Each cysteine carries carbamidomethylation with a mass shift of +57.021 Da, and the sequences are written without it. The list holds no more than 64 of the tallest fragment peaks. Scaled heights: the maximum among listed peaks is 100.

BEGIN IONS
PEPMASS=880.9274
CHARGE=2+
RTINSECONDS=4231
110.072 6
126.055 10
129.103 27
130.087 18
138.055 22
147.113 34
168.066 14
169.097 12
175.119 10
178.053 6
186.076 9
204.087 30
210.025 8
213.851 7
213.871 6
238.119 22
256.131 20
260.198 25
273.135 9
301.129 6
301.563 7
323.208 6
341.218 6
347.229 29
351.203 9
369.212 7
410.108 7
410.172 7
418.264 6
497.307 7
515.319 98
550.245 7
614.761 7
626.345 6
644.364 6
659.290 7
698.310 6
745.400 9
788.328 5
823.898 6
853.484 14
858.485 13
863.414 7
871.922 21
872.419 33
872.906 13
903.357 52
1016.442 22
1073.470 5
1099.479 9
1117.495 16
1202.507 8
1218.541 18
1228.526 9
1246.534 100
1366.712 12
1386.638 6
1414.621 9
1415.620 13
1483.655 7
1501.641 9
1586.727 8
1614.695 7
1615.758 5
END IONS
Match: not identified
Observed mass: 1759.840 Da

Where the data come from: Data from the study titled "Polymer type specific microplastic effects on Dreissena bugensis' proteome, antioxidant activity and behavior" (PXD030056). The biological source of the sample is Dreissena rostriformis bugensis. The sample: material: digestive gland. Protein digestion was performed with trypsin. The instrument used was Q Exactive HF-X.